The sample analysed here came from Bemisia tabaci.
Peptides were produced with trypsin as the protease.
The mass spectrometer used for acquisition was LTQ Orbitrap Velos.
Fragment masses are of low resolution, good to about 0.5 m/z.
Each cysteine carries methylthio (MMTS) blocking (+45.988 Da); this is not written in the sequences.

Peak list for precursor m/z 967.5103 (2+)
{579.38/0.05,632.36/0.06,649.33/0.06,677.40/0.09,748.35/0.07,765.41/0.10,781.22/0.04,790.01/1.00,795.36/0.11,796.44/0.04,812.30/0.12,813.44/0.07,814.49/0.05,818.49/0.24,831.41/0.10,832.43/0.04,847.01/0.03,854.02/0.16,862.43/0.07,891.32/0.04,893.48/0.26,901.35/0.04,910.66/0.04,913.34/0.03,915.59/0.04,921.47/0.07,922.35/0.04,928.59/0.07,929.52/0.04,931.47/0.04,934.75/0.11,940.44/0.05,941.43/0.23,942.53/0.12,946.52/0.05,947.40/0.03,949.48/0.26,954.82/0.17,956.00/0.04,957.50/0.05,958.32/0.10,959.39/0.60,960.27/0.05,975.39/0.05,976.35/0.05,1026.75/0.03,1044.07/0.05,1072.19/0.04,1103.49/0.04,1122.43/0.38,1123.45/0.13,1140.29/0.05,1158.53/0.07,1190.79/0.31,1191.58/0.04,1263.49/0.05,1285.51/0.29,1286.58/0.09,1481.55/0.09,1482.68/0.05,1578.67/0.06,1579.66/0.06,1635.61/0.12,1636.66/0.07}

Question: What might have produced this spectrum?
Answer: NLAGPPVYYPPGELFTAK (0.99)

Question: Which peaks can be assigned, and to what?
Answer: {"y14(2+)": 790.01, "y9": 959.39, "y10": 1122.43, "y11": 1285.51, "y15(2+)": 818.49, "y9-18": 941.43, "y16(2+)": 854.02, "y10 M+1": 1123.45, "b8": 812.30, "y9-18 M+1": 942.53, "y15": 1635.61, "b8-17": 795.36, "y7": 765.41, "y11 M+1": 1286.58, "y13": 1481.55, "y7-17": 748.35, "b8 M+1": 813.44, "y8": 862.43, "y15 M+1": 1636.66, "y14 M+1": 1579.66, "y14": 1578.67, "b7": 649.33, "b7-17": 632.36, "b9": 975.39, "y13 M+1": 1482.68, "y9 M+1": 960.27, "b9-18": 957.50, "b8-17 M+1": 796.44}

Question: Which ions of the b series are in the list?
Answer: b7, b8 and b9.

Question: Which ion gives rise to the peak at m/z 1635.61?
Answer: m/z 1635.61, ion y15, the last 15 residues (GPPVYYPPGELFTAK), charge 1+.

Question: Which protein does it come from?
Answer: Uncharacterized protein (BEMITA_LOCUS5650, A0A9P0F3E4), residues 626 to 643.